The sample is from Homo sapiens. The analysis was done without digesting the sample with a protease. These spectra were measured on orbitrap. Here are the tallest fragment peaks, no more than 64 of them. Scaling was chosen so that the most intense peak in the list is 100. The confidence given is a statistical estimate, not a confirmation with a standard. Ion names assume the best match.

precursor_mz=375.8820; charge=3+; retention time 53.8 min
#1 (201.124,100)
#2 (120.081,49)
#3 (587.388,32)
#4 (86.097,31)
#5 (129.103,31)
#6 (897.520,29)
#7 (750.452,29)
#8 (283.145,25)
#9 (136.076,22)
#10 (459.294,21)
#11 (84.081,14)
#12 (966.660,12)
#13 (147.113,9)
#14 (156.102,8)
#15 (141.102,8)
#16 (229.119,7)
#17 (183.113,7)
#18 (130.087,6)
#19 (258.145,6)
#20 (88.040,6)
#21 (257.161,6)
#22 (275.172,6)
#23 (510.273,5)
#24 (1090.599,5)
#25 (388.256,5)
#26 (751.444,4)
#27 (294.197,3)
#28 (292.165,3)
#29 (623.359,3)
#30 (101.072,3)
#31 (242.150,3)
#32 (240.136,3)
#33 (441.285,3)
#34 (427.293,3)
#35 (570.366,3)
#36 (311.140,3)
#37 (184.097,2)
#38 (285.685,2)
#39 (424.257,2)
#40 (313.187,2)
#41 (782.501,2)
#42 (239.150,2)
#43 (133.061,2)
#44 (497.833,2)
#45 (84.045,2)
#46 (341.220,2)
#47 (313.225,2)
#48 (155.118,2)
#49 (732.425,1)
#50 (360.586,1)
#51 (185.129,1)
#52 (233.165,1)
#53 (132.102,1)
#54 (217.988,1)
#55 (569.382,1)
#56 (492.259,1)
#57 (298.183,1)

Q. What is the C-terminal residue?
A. Lysine [K].

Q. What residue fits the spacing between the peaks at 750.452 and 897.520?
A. With a residue mass of 147.068, phenylalanine (F) matches the gap of 147.068.

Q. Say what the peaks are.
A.
147.11: y1
275.17: y2
388.26: y3
459.29: y4
587.39: y5
294.20: y5 2+
750.45: y6
897.52: y7
229.12: b2
129.10: y1-H2O
130.09: y1-NH3
257.16: y2-H2O
258.15: y2-NH3
441.29: y4-H2O
570.37: y5-NH3
285.69: y5-NH3 2+
88.04: a1
201.12: a2
185.13: int. AI
242.15: int. IQ
283.15: int. FY-CO
292.17: int. YK
311.14: int. FY
313.19: int. AIQ
313.23: int. KAI
510.27: int. FYKA
84.05: imm Q-NH3
84.08: imm K-NH3
86.10: imm L/I
101.07: imm Q
120.08: imm F
136.08: imm Y

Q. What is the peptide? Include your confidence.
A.
1) DIFYKAIQK (prob. 0.99)

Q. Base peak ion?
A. m/z 201.124 represents a2, namely the first 2 residues (DI), charge 1+, minus CO.

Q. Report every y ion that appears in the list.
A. y1, y2, y3, y4, y5, y6 and y7.

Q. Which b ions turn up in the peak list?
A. b2.